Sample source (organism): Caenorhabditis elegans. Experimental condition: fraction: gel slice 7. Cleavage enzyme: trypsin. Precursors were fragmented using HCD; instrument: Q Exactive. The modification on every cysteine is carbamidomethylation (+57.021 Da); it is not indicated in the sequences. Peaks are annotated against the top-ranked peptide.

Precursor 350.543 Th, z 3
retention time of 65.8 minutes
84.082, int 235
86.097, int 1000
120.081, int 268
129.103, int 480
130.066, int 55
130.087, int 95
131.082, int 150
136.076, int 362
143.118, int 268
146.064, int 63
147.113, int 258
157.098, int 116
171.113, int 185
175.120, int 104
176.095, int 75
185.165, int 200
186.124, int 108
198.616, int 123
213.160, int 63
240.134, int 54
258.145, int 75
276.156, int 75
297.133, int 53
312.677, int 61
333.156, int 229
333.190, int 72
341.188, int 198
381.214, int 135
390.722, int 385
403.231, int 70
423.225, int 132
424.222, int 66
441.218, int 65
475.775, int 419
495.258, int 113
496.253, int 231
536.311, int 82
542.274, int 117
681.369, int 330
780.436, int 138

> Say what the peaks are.
175.120 y1, 333.190 y3, 496.253 y4, 312.677 y5^2, 681.369 y6, 341.188 y6^2, 780.436 y7, 390.722 y7^2, 475.775 y9^2, 157.098 b2, 129.103 a2, 143.118 internal GI-CO, 171.113 internal GI, 185.165 internal IV-CO, 186.124 internal GK, 213.160 internal IV, 84.082 Imm-K-NH3, 86.097 Imm-L/I, 136.076 Imm-Y

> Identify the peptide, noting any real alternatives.
VGIVGKYGTR [99%]

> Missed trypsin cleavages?
1 missed: after K6.

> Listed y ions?
y1, y3, y4, y5, y6, y7 and y9.

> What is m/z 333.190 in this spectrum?
You are looking at y3 at m/z 333.190, which corresponds to the last 3 residues (GTR), charge 1+.

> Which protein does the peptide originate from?
Large ribosomal subunit protein eL43 (rpl-37A, Q9U2A8), residues 8 to 17.